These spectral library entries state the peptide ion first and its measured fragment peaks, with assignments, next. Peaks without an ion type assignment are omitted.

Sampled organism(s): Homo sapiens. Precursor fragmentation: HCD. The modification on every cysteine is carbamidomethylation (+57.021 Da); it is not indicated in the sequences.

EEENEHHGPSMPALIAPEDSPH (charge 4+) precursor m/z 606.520
110.072 / 0.17 immonium H
141.103 / 0.13 internal PA-CO
156.078 / 0.41 y(1)
169.098 / 0.20 internal PA
199.109 / 0.12 internal PE-CO
227.104 / 0.12 internal PE
235.120 / 0.43 y(2)-H2O
253.131 / 0.56 y(2)
282.182 / 0.10 internal PAL
340.162 / 0.12 y(3)
341.147 / 0.73 y(6)(2+)
376.668 / 0.07 y(7)(2+)
429.164 / 0.13 internal PEDS
433.213 / 0.06 y(8)(2+)
437.181 / 0.06 y(4)-H2O
455.191 / 0.24 y(4)
526.216 / 0.09 internal PEDSP
564.725 / 0.19 b(10)-H2O(2+)
566.225 / 0.18 y(5)-H2O
573.731 / 0.07 b(10)(2+)
584.234 / 0.22 y(5)
630.244 / 0.36 b(11)-H2O(2+)
639.250 / 0.18 b(11)(2+)
663.276 / 0.07 y(6)-H2O
678.771 / 0.09 b(12)-H2O(2+)
681.287 / 1.00 y(6)
687.779 / 0.10 b(12)(2+)
714.290 / 0.45 b(13)-H2O(2+)
723.294 / 0.80 b(13)(2+)
752.324 / 0.20 y(7)
770.831 / 0.14 b(14)-H2O(2+)
771.319 / 0.13 b(14)-NH3(2+)
779.837 / 0.41 b(14)(2+)
1277.494 / 0.11 b(11)
Assignment confidence: firm

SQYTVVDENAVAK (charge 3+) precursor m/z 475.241
129.103 / 0.78 y(1)-H2O
130.087 / 0.21 y(1)-NH3
136.076 / 0.27 immonium Y
143.118 / 0.16 internal AV-CO
147.113 / 0.44 y(1)
171.113 / 0.06 internal AV
187.108 / 0.06 internal VD-CO
198.088 / 0.06 b(2)-H2O
199.072 / 0.14 b(2)-NH3
200.140 / 0.09 y(2)-H2O
201.123 / 0.07 y(2)-NH3
215.103 / 0.24 internal VD
216.098 / 0.99 b(2)
217.082 / 0.23 internal DE-CO
218.150 / 0.57 y(2)
245.077 / 0.25 internal DE
247.109 / 0.33 internal YT-H2O
265.119 / 0.20 internal YT
285.156 / 0.16 internal NAV
317.217 / 0.31 y(3)
351.165 / 0.06 a(3)
359.119 / 0.15 internal DEN
379.161 / 0.26 b(3)
388.256 / 0.25 y(4)
430.158 / 0.43 internal DENA
462.199 / 0.80 b(4)-H2O
480.209 / 0.24 b(4)
502.299 / 0.35 y(5)
561.267 / 0.57 b(5)-H2O
579.280 / 0.07 b(5)
613.337 / 0.06 y(6)-H2O
631.340 / 0.56 y(6)
728.358 / 0.07 y(7)-H2O
746.368 / 1.00 y(7)
845.430 / 0.17 y(8)
Assignment confidence: firm